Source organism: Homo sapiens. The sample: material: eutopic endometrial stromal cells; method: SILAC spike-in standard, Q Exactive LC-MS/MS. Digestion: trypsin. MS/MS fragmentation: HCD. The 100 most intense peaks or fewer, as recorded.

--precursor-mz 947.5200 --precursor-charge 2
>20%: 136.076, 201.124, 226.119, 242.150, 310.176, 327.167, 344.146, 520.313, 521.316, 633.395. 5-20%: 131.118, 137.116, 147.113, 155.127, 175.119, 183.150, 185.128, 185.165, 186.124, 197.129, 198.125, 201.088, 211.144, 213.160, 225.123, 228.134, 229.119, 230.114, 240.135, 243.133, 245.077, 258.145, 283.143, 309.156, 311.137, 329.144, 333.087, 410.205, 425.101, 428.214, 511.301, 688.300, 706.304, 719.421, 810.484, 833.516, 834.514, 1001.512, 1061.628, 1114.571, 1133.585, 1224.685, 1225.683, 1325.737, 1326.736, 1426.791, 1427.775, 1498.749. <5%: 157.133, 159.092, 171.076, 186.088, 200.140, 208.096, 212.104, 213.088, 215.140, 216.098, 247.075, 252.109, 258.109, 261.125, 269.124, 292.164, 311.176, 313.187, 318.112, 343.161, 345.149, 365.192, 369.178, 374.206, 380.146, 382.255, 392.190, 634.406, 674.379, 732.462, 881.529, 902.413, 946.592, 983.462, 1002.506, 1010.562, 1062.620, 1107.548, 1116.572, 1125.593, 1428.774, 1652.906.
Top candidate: LQPQTTYDITVLPIYK picked at isotope +1
Conf.: favoured
Alternative assignments: LQPQ(+0.98)TTYDITVLPIYK - outside chance
Protein's organism: Homo sapiens
Observed mass: 1893.025 Da (M+1 peak)
Assigned peaks, assuming the first: 136.076 = imm Y, 147.113 = y(1), 225.123 = b(2)-NH3, 242.150 = b(2), 292.164 = y(2)-H2O, 309.156 = internal PQT-H2O, 310.176 = y(2), 311.176 = y(2)+i, 327.167 = internal PQT, 374.206 = internal PIY, 380.146 = internal TYD, 428.214 = internal PQTT, 520.313 = y(4), 521.316 = y(4)+i, 633.395 = y(5), 706.304 = internal PQTTYD, 732.462 = y(6), 833.516 = y(7), 834.514 = y(7)+i, 1061.628 = y(9), 1224.685 = y(10), 1225.683 = y(10)+i, 1325.737 = y(11), 1326.736 = y(11)+i, 1426.791 = y(12)